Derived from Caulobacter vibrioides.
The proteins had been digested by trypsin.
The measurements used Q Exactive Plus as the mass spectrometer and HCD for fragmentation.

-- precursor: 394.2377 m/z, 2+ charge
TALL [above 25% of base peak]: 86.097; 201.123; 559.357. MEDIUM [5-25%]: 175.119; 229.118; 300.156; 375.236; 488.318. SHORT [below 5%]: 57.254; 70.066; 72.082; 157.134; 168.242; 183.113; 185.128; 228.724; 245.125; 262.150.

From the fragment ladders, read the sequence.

In neutral form, the 2+ precursor at m/z 394.2377 has a mass of 786.461 Da.

In the y series, reading runs from the C-terminus and begins at water plus a proton (19.018):
y1 175.119: +156.101 = R
y2 262.150: +87.031 = S
y3 375.236: +113.086 = L/I
y4 488.318: +113.082 = L/I
y5 559.357: +71.039 = A
Going from the last y ion to the whole peptide (MH+): 228.11 = a gap that may be D + L/I, or E + V, or M + P (this step gives no order)

From the N-terminus, the b series, with one proton (1.007) as its origin:
b2 229.118: +228.111 = a gap that may be D + L/I, or E + V, or M + P (this step gives no order)
b3 300.156: +71.038 = A

From these steps alone: [gap 228.111]ALLSR. Read L as L or I.

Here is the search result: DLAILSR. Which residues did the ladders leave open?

228.111 = DL (calculated 228.111)
Its calculated mass is 786.460 Da, and the precursor gives 786.461.

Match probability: 99%
Peak identities: y1+ (175.119), y2+ (262.150), y3+ (375.236), y4+ (488.318), y5+ (559.357), b2+ (229.118), b3+ (300.156), y2-NH3+ (245.125), a2+ (201.123), int. LA-CO (157.134), int. LA (185.128), imm L/I (86.097)